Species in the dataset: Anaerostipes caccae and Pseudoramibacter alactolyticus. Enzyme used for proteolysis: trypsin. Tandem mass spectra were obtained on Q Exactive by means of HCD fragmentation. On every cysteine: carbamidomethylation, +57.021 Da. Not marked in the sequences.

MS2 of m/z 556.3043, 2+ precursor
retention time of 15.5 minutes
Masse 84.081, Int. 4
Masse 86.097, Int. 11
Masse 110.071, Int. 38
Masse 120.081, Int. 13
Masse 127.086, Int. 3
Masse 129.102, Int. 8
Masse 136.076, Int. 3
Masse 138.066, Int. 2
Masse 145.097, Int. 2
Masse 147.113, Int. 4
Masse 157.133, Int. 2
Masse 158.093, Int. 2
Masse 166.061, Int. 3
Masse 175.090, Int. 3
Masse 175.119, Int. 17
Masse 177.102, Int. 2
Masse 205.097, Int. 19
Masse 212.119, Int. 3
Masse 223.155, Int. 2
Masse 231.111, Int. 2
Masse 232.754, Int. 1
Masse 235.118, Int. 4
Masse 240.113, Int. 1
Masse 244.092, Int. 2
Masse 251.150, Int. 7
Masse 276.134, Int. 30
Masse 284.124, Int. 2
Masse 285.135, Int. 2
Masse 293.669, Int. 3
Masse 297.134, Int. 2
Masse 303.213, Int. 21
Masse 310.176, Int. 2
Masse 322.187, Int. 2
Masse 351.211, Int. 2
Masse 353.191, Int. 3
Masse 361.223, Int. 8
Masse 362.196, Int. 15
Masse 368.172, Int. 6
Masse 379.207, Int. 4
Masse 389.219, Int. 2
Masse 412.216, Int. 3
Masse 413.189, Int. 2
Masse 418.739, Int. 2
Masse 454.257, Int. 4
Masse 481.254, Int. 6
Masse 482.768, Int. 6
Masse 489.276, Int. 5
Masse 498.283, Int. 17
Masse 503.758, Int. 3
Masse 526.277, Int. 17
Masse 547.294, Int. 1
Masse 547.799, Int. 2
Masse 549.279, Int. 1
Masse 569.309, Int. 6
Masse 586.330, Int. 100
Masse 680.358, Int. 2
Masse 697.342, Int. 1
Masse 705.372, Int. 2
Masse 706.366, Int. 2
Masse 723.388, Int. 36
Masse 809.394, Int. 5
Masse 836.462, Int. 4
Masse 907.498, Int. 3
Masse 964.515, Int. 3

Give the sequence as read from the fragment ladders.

Precursor neutral mass is 1110.594 Da (m/z 556.3043, charge state 2+).

y series read C-terminus first; origin at water plus a proton (19.018):
y1 175.119: +156.101 = R
y2 303.213: +128.094 = K
y ion 489.276: +186.063 = possibly W, or A + D, or E + G (order not shown)
y ion 586.330: +97.054 = P
y ion 723.388: +137.058 = H
y ion 836.462: +113.074 = L/I
y ion 907.498: +71.036 = A
From: last y ion; to: whole peptide (MH+); difference: 204.10 = possibly F + G (order not shown)

b ions, from the N-terminus, starting at a proton (1.007):
b2 205.097: +204.090 = possibly F + G (order not shown)
b3 276.134: +71.037 = A
b4 389.219: +113.085 = L/I
b5 526.277: +137.058 = H
b7 680.358: +154.081 = possibly G + P (order not shown)
b8 809.394: +129.036 = E
How far from the last b ion to MH+ minus water? 284.20 = possibly K + R (order not shown)

The complement of y 489.276 lies 57.03 from b 680.358: G

Combined: [204.090]ALHPGEKR. These steps give only the mass of each gap. L = Leu or Ile.

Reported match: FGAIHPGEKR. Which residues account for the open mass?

204.090: FG, 204.090 by calculation
Whole peptide: calculated 1110.593 Da, measured 1110.594.

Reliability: 99%
Ion assignments:
84.08 imm K-NH3
86.10 imm L/I
110.07 imm H
120.08 imm F
158.09 y1-NH3
175.12 y1
177.10 a2
205.10 b2
223.16 IH-CO internal
235.12 HP internal
251.15 IH internal
276.13 b3
284.12 PGE internal
293.67 y5²⁺
303.21 y2
322.19 AIH internal
353.19 y6-H2O²⁺
361.22 a4
362.20 y6²⁺
379.21 GAIH internal
389.22 b4
412.22 PGEK internal
418.74 y7²⁺
454.26 y8²⁺
482.77 y9²⁺
489.28 y4
498.28 a5
526.28 b5
547.29 parent-H2O²⁺
547.80 parent-H2O²⁺ M+1
569.31 y5-NH3
586.33 y5
680.36 b7
705.37 y6-H2O
706.37 y6-NH3
723.39 y6
809.39 b8
836.46 y7
907.50 y8